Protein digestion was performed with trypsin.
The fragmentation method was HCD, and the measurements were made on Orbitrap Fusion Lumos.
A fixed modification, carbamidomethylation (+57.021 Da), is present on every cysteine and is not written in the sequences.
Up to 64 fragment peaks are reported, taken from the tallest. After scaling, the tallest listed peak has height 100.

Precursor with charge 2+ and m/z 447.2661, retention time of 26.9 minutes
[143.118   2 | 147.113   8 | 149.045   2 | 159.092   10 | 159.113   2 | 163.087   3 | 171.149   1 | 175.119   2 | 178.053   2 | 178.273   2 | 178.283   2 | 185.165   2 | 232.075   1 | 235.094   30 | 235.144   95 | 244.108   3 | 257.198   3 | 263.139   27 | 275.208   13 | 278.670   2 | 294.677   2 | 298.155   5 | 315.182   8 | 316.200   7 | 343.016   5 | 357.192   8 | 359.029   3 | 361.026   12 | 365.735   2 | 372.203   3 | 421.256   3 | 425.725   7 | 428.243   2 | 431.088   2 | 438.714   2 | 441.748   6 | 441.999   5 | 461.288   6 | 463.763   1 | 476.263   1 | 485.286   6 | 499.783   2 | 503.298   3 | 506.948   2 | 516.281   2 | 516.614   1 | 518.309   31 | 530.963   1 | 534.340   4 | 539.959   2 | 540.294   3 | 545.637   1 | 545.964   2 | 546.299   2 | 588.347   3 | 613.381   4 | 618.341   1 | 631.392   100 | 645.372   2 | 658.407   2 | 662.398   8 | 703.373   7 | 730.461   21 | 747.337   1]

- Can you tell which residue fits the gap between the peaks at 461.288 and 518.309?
  A gap of 57.021 fits glycine (G), residue mass 57.021.

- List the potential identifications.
  YVIGWKK, confident

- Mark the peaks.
  y1 (147.113), y2 (275.208), y3 (461.288), y4 (518.309), y5 (631.392), y5++ (316.200), y6 (730.461), y6++ (365.735), b2 (263.139), y2-H2O (257.198), a2 (235.144), GW internal (244.108), WK internal (315.182), IGW internal (357.192), GWK internal (372.203), IGWK internal (485.286), W immonium (159.092)

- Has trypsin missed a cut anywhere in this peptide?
  1; cleavage was missed after K6.